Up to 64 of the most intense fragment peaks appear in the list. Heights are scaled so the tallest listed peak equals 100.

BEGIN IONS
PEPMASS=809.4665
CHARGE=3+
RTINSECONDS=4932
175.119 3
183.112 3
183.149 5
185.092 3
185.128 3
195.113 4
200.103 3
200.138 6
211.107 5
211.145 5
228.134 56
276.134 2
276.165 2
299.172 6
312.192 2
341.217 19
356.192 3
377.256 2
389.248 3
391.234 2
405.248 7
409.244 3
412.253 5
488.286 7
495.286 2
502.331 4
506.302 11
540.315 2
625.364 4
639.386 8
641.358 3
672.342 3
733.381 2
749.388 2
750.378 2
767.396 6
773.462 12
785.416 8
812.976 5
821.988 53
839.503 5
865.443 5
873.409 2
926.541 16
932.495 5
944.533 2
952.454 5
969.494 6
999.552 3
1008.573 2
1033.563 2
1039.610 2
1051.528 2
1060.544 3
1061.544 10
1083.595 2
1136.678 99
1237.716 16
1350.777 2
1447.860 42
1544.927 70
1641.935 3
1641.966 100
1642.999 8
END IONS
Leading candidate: LNIAQTGSPPPLTPLSSLHLLTR
How sure: firm
Molecular formula: C109H184N30O32
Theoretical neutral mass: 2425.3693 Da
Precursor mass error: +3.4 ppm
Share of listed intensity explained: 77%
Backbone bonds with an ion: 18 of 22
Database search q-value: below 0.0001
Precursor neutral mass: 2425.378 Da
Order taken from the database: L1-N2, G7-S8, P11-L12, S17-L18
Peak annotations:
1641.97 y15
1136.68 y10
1544.93 y14
228.13 b2
1447.86 y13
341.22 b3
1237.72 y11
926.54 y8
785.42 b8
639.39 y5
405.25 int(PPPL)
299.17 int(NIA)
767.40 b8-H2O
200.14 a2
812.98 y15-NH3²⁺
412.25 b4
183.15 int(PL-CO)
865.44 b9-NH3
211.11 b2-NH3
839.50 y7
211.15 int(PL)
195.11 int(PP)
502.33 y4
200.10 int(AQ)
409.24 int(PPLT)
389.25 y3
185.09 int(SP)
175.12 y1
999.55 y19-NH3²⁺
185.13 int(IA)
641.36 b6
276.17 y2
312.19 int(PLT)
540.32 b5
1039.61 y9

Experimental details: Species of origin: Sordaria macrospora. Sample conditions: strain: R19027 (wild type); genotype: wild type; genome: PRJNA391581; material: mycelium; time: 7 days; medium: BMM liquid medium; method: trypsin digestion, pH 8. Proteins were proteolysed with trypsin.